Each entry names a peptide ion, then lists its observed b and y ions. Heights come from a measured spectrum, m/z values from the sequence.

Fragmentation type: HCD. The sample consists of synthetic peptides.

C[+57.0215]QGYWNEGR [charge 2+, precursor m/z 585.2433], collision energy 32
175.119: 6 = y1
232.140: 15 = y2
289.096: 21 = b2
331.156: 1 = y5²⁺
346.118: 14 = b3
361.183: 8 = y3
475.226: 21 = y4
661.305: 44 = y5
824.369: 19 = y6
881.390: 100 = y7
1009.449: 6 = y8

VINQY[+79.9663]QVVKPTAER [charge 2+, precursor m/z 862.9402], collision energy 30
175.119: 19 = y1
213.160: 5 = b2
327.203: 6 = b3
375.199: 3 = y3
455.261: 3 = b4
573.299: 100 = y5
635.813: 4 = y10²⁺
698.291: 11 = b5
699.842: 9 = y11²⁺
701.394: 63 = y6
756.864: 74 = y12²⁺
800.462: 41 = y7
813.406: 21 = y13²⁺
826.349: 13 = b6
899.531: 24 = y8
925.418: 16 = b7
1024.486: 9 = b8
1027.589: 23 = y9
1270.619: 20 = y10
1512.721: 3 = y12

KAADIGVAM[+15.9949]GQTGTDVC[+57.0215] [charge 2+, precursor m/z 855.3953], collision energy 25
179.048: 100 = y1
200.139: 4 = b2
271.176: 6 = b3
278.117: 45 = y2
386.203: 16 = b4
393.144: 14 = y3
499.287: 43 = b5
551.213: 12 = y5
556.309: 8 = b6
580.292: 6 = b12²⁺
652.261: 27 = y6
655.377: 73 = b7
716.840: 51 = b15²⁺
726.414: 27 = b8
766.375: 27 = b16²⁺
837.341: 20 = y8
873.450: 22 = b9
984.376: 12 = y9
1055.413: 31 = y10
1058.530: 35 = b11
1159.578: 22 = b12
1211.503: 8 = y12
1216.599: 6 = b13
1317.647: 14 = b14
1432.674: 14 = b15
1531.742: 12 = b16

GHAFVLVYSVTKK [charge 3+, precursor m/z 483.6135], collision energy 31
147.113: 14 = y1
195.088: 19 = b2
266.125: 16 = b3
275.208: 14 = y2
281.682: 6 = y5²⁺
313.176: 4 = b6²⁺
362.711: 3 = b7²⁺
363.213: 25 = y6²⁺
376.255: 27 = y3
412.747: 5 = y7²⁺
413.193: 21 = b4
444.242: 1 = b8²⁺
469.289: 3 = y8²⁺
475.324: 20 = y4
512.262: 74 = b5
518.824: 1 = y9²⁺
562.356: 68 = y5
625.346: 100 = b6
627.876: 3 = y11²⁺
696.406: 7 = y12²⁺
724.414: 30 = b7
725.419: 100 = y6
824.488: 21 = y7
887.477: 2 = b8
937.572: 5 = y8
1036.640: 1 = y9

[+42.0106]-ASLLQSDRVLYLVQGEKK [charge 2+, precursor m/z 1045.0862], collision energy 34
147.113: 28 = y1
201.087: 16 = b2
275.208: 100 = y2
314.171: 83 = b3
404.250: 14 = y3
427.255: 35 = b4
461.272: 83 = y4
506.775: 10 = b9²⁺
555.314: 4 = b5
563.317: 15 = b10²⁺
589.330: 49 = y5
642.346: 4 = b6
644.848: 15 = b11²⁺
666.904: 38 = y11²⁺
688.399: 42 = y6
701.390: 3 = b12²⁺
724.417: 2 = y12²⁺
767.933: 5 = y13²⁺
801.483: 25 = y7
814.954: 2 = b14²⁺
831.962: 3 = y14²⁺
843.465: 3 = b15²⁺
888.504: 5 = y15²⁺
913.474: 18 = b8
945.046: 4 = y16²⁺
964.546: 20 = y8
972.033: 3 = b17²⁺
988.562: 6 = y17²⁺
1012.542: 28 = b9
1077.630: 10 = y9
1125.626: 51 = b10
1176.699: 5 = y10
1288.690: 58 = b11
1332.800: 10 = y11
1401.774: 56 = b12
1500.842: 62 = b13
1534.859: 9 = y13
1628.901: 34 = b14
1662.917: 6 = y14
1685.922: 10 = b15
1776.001: 4 = y15
1814.965: 30 = b16
1943.060: 4 = b17

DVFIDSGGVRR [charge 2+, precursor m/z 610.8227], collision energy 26
175.119: 14 = y1
215.103: 11 = b2
316.185: 100 = y6²⁺
362.171: 21 = b3
373.699: 4 = y7²⁺
430.241: 6 = y8²⁺
475.255: 4 = b4
503.775: 17 = y9²⁺
553.309: 93 = y10²⁺
590.282: 8 = b5
631.363: 25 = y6
746.390: 8 = y7
859.474: 6 = y8
1006.543: 3 = y9
1046.526: 12 = b10